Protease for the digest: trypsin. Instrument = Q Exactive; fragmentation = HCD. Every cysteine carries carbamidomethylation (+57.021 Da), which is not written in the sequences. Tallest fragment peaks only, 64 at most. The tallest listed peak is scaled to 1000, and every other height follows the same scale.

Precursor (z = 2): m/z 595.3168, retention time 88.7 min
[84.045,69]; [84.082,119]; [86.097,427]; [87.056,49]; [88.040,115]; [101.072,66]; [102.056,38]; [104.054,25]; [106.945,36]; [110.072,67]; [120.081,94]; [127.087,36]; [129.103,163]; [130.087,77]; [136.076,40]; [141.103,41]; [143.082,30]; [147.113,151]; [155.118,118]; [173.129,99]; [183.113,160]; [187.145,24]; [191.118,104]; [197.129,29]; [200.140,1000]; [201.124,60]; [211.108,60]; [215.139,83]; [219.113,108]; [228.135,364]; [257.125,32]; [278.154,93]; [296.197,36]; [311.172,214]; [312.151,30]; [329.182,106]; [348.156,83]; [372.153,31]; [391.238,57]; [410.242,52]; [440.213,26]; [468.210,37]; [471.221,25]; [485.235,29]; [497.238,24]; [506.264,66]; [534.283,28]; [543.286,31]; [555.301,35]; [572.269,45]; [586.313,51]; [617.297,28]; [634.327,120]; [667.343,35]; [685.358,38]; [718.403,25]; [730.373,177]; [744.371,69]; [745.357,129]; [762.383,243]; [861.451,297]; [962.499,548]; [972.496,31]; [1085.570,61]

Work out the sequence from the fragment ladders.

The neutral mass is 1188.619 Da for the 2+ precursor at m/z 595.3168.

From the C-terminus, the y series, with water plus one proton (19.018) as its origin:
y1 147.113: +128.095 = K
y2 278.154: +131.041 = M
y3 391.238: +113.084 = L/I
y4 506.264: +115.026 = D
y5 634.327: +128.063 = Q
y6 762.383: +128.056 = Q
y7 861.451: +99.068 = V
y8 962.499: +101.048 = T
Step from the final y ion to the whole peptide (MH+): 227.13 = a gap that fits A + R, or L/I + N, or Q + V (order open)

Reading the b ions from the N-terminus, with a proton (1.007) as the start:
b2 228.135: +227.128 = a gap that fits A + R, or L/I + N, or Q + V (order open)
b3 329.182: +101.047 = T

Together the steps give [227.128]TVQQDLMK, with each open stretch written as its mass. L = Leu or Ile.

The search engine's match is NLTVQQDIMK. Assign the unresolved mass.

- NL: calculated 227.127, observed 227.128
Total: 1188.617 Da calculated, 1188.619 Da from the precursor.

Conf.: 0.99
What each peak is: {"a2": 200.140, "y8": 962.499, "imm. L/I": 86.097, "b2": 228.135, "y7": 861.451, "y6": 762.383, "b3-H2O": 311.172, "y1-H2O": 129.103, "int(TV-H2O)": 183.113, "y1": 147.113, "y6-NH3": 745.357, "y5": 634.327, "imm. K-NH3": 84.082, "imm. D": 88.040, "b3": 329.182, "int(TV-CO)": 173.129, "y2": 278.154, "int(LT)": 215.139, "y1-NH3": 130.087, "y6-H2O": 744.371, "imm. Q-NH3": 84.045, "imm. Q": 101.072, "y4": 506.264, "b2-NH3": 211.108, "int(TV)": 201.124, "y3": 391.238, "b4-H2O": 410.242, "precursor-H2O(2+)": 586.313, "a1": 87.056, "b6-NH3": 667.343, "int(QQ)": 257.125, "int(QQD)": 372.153, "int(LT-H2O)": 197.129, "int(QQDI)": 485.235, "y5-NH3": 617.297, "int(VQQD)": 471.221, "imm. M": 104.054, "int(LT-CO)": 187.145}